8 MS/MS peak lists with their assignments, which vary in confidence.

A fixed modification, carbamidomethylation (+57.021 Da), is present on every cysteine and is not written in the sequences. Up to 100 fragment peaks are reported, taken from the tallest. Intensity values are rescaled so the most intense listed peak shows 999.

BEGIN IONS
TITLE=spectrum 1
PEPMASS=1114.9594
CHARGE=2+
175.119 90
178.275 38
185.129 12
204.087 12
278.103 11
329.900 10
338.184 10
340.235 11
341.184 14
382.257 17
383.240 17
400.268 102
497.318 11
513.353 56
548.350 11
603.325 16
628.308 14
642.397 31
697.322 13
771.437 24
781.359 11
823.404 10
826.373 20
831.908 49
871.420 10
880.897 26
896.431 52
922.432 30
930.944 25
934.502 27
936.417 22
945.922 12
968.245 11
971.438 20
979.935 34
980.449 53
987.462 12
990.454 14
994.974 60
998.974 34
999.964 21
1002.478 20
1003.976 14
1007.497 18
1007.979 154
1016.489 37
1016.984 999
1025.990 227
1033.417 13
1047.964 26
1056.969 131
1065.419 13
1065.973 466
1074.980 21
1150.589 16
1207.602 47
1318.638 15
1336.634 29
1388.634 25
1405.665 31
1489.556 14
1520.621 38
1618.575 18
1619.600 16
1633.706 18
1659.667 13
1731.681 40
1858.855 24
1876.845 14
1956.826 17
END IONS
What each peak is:
- 175.12: y1+
- 382.26: y3-H2O+
- 383.24: y3-NH3+
- 400.27: y3+
- 513.35: y4+
- 628.31: b6-H3PO4+
- 642.40: y5+
- 771.44: y6+
- 831.91: y14-H3PO4++
- 880.90: y14++
- 896.43: y15-H3PO4++
- 934.50: y7+
- 936.42: y15-H2O++
- 979.94: y16-H3PO4++
- 980.45: y16-H3PO4++ 13C
- 1065.97: prec-H3PO4++
- 1150.59: y9+
- 1207.60: y10+
- 1318.64: y11-H2O+
- 1336.63: y11+
- 1405.67: y12-H3PO4+
- 1489.56: b13-H3PO4+
- 1731.68: b15-H3PO4+
- 1956.83: b17-H3PO4+
Ranked matches:
  TAS[+79.9663]ETRS[+79.9663]EGSEYEEIPKR	0.75
  T[+79.9663]ASETRS[+79.9663]EGSEYEEIPKR	0.15
The doubt is over which residue is modified.

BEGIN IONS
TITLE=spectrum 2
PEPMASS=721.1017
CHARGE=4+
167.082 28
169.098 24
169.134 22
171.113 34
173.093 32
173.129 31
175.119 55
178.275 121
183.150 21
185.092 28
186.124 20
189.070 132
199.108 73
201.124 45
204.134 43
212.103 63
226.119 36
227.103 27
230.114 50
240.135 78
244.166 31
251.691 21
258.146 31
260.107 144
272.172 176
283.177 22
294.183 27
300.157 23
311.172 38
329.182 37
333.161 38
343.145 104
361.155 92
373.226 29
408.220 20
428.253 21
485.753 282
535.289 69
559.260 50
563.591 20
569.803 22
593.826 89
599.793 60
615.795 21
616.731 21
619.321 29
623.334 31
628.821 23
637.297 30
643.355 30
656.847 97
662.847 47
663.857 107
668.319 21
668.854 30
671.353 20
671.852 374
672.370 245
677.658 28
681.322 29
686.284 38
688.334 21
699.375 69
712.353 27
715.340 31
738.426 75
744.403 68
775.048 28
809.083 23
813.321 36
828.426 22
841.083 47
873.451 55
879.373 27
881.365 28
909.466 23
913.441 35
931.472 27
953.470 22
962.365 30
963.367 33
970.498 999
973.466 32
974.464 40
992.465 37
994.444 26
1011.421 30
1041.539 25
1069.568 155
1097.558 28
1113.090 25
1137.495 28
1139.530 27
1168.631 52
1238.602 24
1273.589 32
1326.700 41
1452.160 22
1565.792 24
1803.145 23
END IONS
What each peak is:
- 171.11: int. TP-CO
- 173.09: int. AT
- 173.13: int. TV-CO
- 175.12: y1+
- 189.07: b2+
- 199.11: int. TP
- 201.12: int. TV
- 212.10: int. GAT-H2O
- 227.10: int. PE
- 230.11: int. GAT
- 240.14: int. KE-H2O
- 258.15: int. KE
- 260.11: b3+
- 272.17: y2+
- 300.16: int. TPT
- 329.18: int. AGTV
- 333.16: a4+
- 343.15: b4-H2O+
- 361.16: b4+
- 373.23: int. PFK
- 485.75: y8++
- 535.29: y9++
- 559.26: b6+
- 637.30: b13-H3PO4++
- 643.36: y5+
- 663.86: y12++
- 686.28: b13++
- 688.33: y26++++
- 699.38: y13++
- 744.40: y6+
- 775.05: y21+++
- 841.08: y23+++
- 873.45: y7+
- 931.47: b9+
- 953.47: y8-NH3+
- 970.50: y8+
- 1069.57: y9+
- 1113.09: y21-H3PO4++
- 1168.63: y10+
- 1273.59: b13-H3PO4+
- 1326.70: y12+
Ranked matches:
  MGATPTPFKS[+79.9663]TGDIAGTVVPETNKEPR	0.70
  MGATPTPFKST[+79.9663]GDIAGTVVPETNKEPR	0.25
The doubt is over which residue is modified.

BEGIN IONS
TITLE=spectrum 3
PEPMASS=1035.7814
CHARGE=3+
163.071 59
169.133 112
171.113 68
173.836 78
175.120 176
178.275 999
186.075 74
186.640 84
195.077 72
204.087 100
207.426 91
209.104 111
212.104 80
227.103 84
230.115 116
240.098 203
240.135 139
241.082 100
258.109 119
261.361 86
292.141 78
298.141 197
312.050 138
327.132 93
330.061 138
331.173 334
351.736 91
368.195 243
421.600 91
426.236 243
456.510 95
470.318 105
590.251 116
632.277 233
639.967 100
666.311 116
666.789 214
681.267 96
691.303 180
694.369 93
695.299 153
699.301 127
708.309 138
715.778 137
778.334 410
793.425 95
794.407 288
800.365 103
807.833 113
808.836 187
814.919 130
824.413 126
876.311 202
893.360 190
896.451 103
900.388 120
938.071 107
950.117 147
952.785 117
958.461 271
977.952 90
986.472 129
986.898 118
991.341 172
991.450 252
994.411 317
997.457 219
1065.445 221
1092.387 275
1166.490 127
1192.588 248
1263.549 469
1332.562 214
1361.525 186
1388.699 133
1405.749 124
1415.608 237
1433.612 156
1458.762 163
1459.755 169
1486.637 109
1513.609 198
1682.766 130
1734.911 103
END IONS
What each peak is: no assignments
Ranked matches: unidentified

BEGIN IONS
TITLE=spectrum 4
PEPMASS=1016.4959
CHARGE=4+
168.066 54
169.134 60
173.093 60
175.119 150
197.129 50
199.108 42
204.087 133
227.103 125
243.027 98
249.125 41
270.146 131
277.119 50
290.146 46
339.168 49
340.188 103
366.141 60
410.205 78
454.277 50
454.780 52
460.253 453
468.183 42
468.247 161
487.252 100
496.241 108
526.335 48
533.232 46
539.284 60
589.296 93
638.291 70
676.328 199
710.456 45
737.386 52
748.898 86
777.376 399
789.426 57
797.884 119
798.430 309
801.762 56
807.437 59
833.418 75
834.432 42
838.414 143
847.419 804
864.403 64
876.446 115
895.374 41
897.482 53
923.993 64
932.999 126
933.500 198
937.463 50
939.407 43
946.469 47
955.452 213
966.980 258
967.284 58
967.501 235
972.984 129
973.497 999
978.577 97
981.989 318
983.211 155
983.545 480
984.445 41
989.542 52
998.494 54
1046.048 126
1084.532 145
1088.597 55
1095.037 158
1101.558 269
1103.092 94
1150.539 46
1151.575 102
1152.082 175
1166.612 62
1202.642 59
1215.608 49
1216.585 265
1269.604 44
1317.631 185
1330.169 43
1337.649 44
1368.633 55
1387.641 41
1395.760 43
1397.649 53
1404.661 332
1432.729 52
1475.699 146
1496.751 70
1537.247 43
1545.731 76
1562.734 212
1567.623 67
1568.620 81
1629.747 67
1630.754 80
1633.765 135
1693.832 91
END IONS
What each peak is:
- 169.13: int. VP-CO
- 173.09: int. TA
- 175.12: y1+
- 197.13: int. VP
- 199.11: int. TP
- 227.10: int. PE
- 270.15: int. PTA
- 340.19: int. PEL
- 460.25: y4+
- 468.25: int. PELQ
- 487.25: y9++
- 496.24: int. PTAPE
- 539.28: int. PELQA
- 589.30: y5+
- 676.33: y6+
- 748.90: b14-H3PO4++
- 777.38: y7+
- 797.88: b14++
- 798.43: b15-H3PO4++
- 838.41: b15-H2O++
- 847.42: b15++
- 876.45: y8+
- 897.48: b17-H3PO4++
- 933.00: b18-H3PO4++
- 933.50: b18-H3PO4++ 13C
- 937.46: b17-H2O++
- 939.41: b8+
- 946.47: b17++
- 972.98: b18-H2O++
- 973.50: y9+
- 981.99: b18++
- 1046.05: b20-H3PO4++
- 1084.53: y10-NH3+
- 1095.04: b20++
- 1101.56: y10+
- 1150.54: b10-H2O+
- 1151.58: b21++
- 1152.08: b21++ 13C
- 1166.61: b22-H3PO4++
- 1215.61: b22++
- 1216.59: y11+
- 1317.63: y12+
- 1330.17: b25++
- 1387.64: y13-NH3+
- 1404.66: y13+
- 1432.73: b28-H3PO4++
- 1475.70: y14+
- 1562.73: y15+
- 1633.77: y16+
- 1693.83: b15+
Ranked matches:
  GRTDRS[+79.9663]SVKTPETVVPTAPELQASASTDQPVTSEPTSR	0.30
  GRTDRSS[+79.9663]VKTPETVVPTAPELQASASTDQPVTSEPTSR	0.25
  GRTDRSSVKT[+79.9663]PETVVPTAPELQASASTDQPVTSEPTSR	0.20
  GRT[+79.9663]DRSSVKTPETVVPTAPELQASASTDQPVTSEPTSR	0.15
The doubt is over which residue is modified.

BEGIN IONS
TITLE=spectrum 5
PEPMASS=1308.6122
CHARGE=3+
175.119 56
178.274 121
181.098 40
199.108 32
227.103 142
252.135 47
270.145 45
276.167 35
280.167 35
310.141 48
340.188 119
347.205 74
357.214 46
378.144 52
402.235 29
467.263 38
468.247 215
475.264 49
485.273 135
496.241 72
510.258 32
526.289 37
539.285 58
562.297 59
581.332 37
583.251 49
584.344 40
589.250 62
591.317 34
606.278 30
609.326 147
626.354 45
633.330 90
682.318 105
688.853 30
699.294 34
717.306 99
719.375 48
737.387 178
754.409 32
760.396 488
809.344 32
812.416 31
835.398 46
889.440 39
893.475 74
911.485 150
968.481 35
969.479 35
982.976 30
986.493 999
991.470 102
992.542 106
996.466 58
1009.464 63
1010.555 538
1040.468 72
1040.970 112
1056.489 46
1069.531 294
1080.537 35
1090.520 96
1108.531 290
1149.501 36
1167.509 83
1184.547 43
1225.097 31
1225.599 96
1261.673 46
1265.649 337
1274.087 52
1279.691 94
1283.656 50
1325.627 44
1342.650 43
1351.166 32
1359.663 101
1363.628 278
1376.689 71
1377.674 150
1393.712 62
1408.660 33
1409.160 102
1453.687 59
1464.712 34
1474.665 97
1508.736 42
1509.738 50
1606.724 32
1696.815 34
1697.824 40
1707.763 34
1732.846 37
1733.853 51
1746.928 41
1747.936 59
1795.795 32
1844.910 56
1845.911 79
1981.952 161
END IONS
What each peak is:
- 175.12: y1+
- 181.10: int. PT-H2O
- 199.11: int. PT
- 227.10: int. PE
- 252.14: int. PTA-H2O
- 270.15: int. PTA
- 276.17: y2+
- 340.19: int. PEL
- 347.21: y3+
- 378.14: int. PVT[+79.9663]
- 402.24: b4+
- 468.25: int. PELQ
- 475.26: y4+
- 485.27: b5-H3PO4+
- 496.24: int. PTAPE
- 526.29: int. PETVV
- 562.30: y5+
- 583.25: b5+
- 589.25: int. PSTSTD
- 609.33: int. PTAPEL
- 633.33: y12-H3PO4++
- 682.32: y12++
- 760.40: y7+
- 809.34: b7+
- 812.42: b8-H3PO4+
- 889.44: y8+
- 911.49: b9-H3PO4+
- 968.48: y9-H2O+
- 969.48: y9-H2O+ 13C
- 986.49: y9+
- 1009.46: b9+
- 1010.56: b10-H3PO4+
- 1040.47: y19++
- 1040.97: y19++ 13C
- 1069.53: y10-H3PO4+
- 1080.54: a10+
- 1090.52: b10-H2O+
- 1108.53: b10+
- 1149.50: y10-H2O+
- 1167.51: y10+
- 1225.10: y23-H3PO4++
- 1265.65: y12-H3PO4+
- 1274.09: y23++
- 1279.69: b13-H3PO4+
- 1359.66: b13-H2O+
- 1363.63: y12+
- 1377.67: b13+
- 1393.71: y13-H3PO4+
- 1408.66: y26++
- 1409.16: y26++ 13C
- 1508.74: y14-H3PO4+
- 1509.74: y14-H3PO4+ 13C
- 1606.72: y14+
- 1696.82: y16-H3PO4+
- 1697.82: y16-H3PO4+ 13C
- 1707.76: y15+
- 1746.93: b17-H3PO4+
- 1747.94: b17-H3PO4+ 13C
- 1844.91: b17+
- 1845.91: b17+ 13C
- 1981.95: y19-H3PO4+
Ranked matches:
  SSVKT[+79.9663]PETVVPTAPELQPSTSTDQPVT[+79.9663]PEPTSQATR	0.80
  SS[+79.9663]VKTPETVVPTAPELQPSTSTDQPVT[+79.9663]PEPTSQATR	0.10
  S[+79.9663]SVKTPETVVPTAPELQPSTSTDQPVT[+79.9663]PEPTSQATR	0.10
The doubt is over which residue is modified.

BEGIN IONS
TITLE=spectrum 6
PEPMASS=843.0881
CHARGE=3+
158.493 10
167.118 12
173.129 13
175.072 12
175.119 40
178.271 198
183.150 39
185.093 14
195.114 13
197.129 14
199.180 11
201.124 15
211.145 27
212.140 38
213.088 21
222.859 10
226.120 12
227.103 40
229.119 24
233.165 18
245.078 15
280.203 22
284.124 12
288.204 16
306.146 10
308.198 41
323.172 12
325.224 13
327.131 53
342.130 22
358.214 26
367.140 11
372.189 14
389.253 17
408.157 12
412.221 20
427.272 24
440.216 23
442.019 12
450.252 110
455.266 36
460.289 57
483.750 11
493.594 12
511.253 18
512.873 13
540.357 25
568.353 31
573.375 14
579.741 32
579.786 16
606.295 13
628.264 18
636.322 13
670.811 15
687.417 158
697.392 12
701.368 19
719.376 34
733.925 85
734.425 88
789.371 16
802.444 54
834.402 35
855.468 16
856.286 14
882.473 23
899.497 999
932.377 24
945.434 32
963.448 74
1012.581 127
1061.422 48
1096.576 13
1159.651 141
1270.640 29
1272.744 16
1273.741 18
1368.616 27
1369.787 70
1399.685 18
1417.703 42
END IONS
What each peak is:
- 167.12: int. PP-CO
- 173.13: int. SL-CO
- 175.07: b2+
- 175.12: y1+
- 183.15: int. PL-CO
- 185.09: int. PD-CO
- 195.11: int. PP
- 201.12: int. SL
- 211.15: int. PL
- 213.09: int. PD
- 227.10: int. EP
- 229.12: int. LD
- 245.08: int. DE
- 288.20: y2+
- 308.20: int. PPL
- 327.13: int. PDN
- 342.13: int. DEP
- 358.21: int. PLF
- 372.19: b4-H3PO4+
- 389.25: y3+
- 440.22: int. IPDN
- 450.25: y8++
- 455.27: int. PPLF
- 460.29: y4+
- 511.25: int. PDNIA
- 568.35: int. PPLFI
- 573.38: y5+
- 579.74: b10++
- 606.30: b6-H3PO4+
- 628.26: b11++
- 687.42: y6+
- 719.38: b7-H3PO4+
- 733.93: y13++
- 734.43: y13++ 13C
- 802.44: y7+
- 834.40: b8-H3PO4+
- 882.47: y8-NH3+
- 899.50: y8+
- 932.38: b8+
- 963.45: b9-H3PO4+
- 1012.58: y9+
- 1061.42: b9+
- 1159.65: y10+
- 1270.64: b12-H3PO4+
- 1272.74: y11+
- 1273.74: y11+ 13C
- 1368.62: b12+
- 1369.79: y12+
- 1417.70: b13-H3PO4+
Ranked matches:
  SSKS[+79.9663]FSLDEPPLFIPDNIATIR	0.45
  SSKSFS[+79.9663]LDEPPLFIPDNIATIR	0.35
  S[+79.9663]SKSFSLDEPPLFIPDNIATIR	0.05
  SS[+79.9663]KSFSLDEPPLFIPDNIATIR	0.05
The doubt is over which residue is modified.

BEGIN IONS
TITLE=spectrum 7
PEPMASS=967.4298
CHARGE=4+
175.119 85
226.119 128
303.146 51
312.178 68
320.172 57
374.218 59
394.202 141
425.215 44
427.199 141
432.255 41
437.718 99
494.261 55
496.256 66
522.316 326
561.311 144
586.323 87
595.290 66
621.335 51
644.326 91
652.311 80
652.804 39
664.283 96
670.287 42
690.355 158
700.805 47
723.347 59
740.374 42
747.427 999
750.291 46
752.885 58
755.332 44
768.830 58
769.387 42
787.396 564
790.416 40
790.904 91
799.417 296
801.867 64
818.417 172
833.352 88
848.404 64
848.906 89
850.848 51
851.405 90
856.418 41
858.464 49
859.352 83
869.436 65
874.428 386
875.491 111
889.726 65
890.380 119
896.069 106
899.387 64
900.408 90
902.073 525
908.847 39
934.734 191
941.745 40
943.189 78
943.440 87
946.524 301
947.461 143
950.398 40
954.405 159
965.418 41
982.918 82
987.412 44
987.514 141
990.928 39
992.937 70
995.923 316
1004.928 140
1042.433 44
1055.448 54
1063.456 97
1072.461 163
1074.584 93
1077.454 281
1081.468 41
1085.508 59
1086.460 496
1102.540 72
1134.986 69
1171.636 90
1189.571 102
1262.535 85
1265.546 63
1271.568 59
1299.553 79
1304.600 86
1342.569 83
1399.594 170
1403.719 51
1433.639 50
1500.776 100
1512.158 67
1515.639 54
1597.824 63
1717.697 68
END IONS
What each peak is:
- 175.12: y1+
- 226.12: int. PQ
- 312.18: y2+
- 374.22: y6++
- 425.22: int. PQAQ
- 522.32: y4+
- 586.32: y10++
- 670.29: b18+++
- 747.43: y6+
- 750.29: int. PPYS[+79.9663]PQ
- 768.83: b14++
- 799.42: y14-H3PO4++
- 833.35: b15++
- 848.40: y14++
- 848.91: y14++ 13C
- 858.46: y7-NH3+
- 875.49: y7+
- 890.38: b16++
- 900.41: b8+
- 946.52: y8+
- 954.41: b17++
- 995.92: b18-H2O++
- 1004.93: b18++
- 1074.58: y9+
- 1077.45: b19-H2O++
- 1086.46: b19++
- 1134.99: b20++
- 1171.64: y10+
- 1262.54: b12+
- 1299.55: b23-H3PO4++
- 1399.59: b13+
- 1403.72: y12-H3PO4+
- 1500.78: y13-H3PO4+
- 1597.82: y14-H3PO4+
Ranked matches:
  SSEPVREDSSGMHHENQTYPPYS[+79.9663]PQAQPQPIHR	0.99
Mods: phosphorylation on S23
Molecular formula: C161H241N50O58PS
Calculated monoisotopic mass: 3865.6904 Da
Bond coverage: 18 of 32

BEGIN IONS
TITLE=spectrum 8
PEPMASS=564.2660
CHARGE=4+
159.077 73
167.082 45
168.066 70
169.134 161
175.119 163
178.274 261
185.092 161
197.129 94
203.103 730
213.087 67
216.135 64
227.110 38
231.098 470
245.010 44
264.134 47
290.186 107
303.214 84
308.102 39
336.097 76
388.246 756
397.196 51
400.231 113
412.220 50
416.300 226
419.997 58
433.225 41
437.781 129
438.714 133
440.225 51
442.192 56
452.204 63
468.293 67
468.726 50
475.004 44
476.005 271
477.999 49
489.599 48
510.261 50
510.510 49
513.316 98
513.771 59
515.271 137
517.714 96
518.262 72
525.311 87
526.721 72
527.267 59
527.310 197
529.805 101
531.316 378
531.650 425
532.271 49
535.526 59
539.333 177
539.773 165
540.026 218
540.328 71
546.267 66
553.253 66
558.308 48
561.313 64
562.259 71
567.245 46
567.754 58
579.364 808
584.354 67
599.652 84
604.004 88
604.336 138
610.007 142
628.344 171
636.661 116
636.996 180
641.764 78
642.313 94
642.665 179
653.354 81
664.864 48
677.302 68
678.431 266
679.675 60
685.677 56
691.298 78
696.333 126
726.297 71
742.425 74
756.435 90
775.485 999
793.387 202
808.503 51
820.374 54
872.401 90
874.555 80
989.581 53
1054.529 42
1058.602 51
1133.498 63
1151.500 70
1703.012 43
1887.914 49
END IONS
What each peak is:
- 169.13: int. VP-CO
- 175.12: y1+
- 197.13: int. VP
- 203.10: a2+
- 213.09: b2-H2O+
- 216.14: int. KS
- 231.10: b2+
- 290.19: y4++
- 303.21: y2+
- 388.25: y6++
- 416.30: y3+
- 437.78: y7++
- 529.81: y9-H3PO4++
- 539.77: prec-H3PO4++++
- 540.03: prec-H3PO4++++ 13C
- 579.36: y4+
- 641.76: b11-H3PO4++
- 678.43: y5+
- 691.30: b12-H3PO4++
- 775.49: y6+
- 872.40: b8-H3PO4+
- 874.56: y7+
- 989.58: y8+
- 1058.60: y9-H3PO4+
Ranked matches:
  TEEDS[+79.9663]KSIKS[+79.9663]DVPVYLKR	0.50
  TEEDSKS[+79.9663]IKS[+79.9663]DVPVYLKR	0.45
The doubt is over which residue is modified.

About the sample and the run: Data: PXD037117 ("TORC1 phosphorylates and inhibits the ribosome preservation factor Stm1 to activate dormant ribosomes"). The study covers Saccharomyces cerevisiae and Homo sapiens. The instrument was Orbitrap Fusion Lumos.